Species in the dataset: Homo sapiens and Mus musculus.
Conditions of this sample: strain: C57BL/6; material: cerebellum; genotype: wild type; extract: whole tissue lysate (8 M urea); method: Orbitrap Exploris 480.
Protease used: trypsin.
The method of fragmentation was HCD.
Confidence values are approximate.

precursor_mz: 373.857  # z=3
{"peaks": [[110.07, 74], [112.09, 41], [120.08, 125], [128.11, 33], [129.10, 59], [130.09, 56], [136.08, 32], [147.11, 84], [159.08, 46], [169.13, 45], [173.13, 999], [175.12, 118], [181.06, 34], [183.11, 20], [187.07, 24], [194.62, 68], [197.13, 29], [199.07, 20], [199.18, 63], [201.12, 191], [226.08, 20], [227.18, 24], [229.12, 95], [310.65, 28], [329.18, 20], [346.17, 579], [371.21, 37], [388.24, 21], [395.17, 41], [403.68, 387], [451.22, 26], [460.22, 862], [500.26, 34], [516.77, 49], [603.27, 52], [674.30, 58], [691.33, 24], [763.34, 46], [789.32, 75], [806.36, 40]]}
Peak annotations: y1 175.12; y3 388.24; y3++ 194.62; y5++ 310.65; y6 691.33; y6++ 346.17; y7 806.36; y7++ 403.68; y8++ 460.22; y9++ 516.77; b2 201.12; y3-NH3 371.21; y4-NH3 500.26; y5-NH3 603.27; y6-NH3 674.30; y7-NH3 789.32; y7-NH3++ 395.17; y8-H2O++ 451.22; b2-H2O 183.11; a2 173.13; internal-DA-CO 159.08; internal-DA 187.07; internal-LL-CO 199.18; internal-LL 227.18; internal-LD 229.12; immonium R-NH3 112.09
Candidate peptides:
* SLLDACEGRR (almost certain)
Modified residues: none
Matched intensity: 86%
Protein's organism: Mus musculus
Observed mass: 1118.549 Da
Stretches of unproven order: C6-E7, G8-R9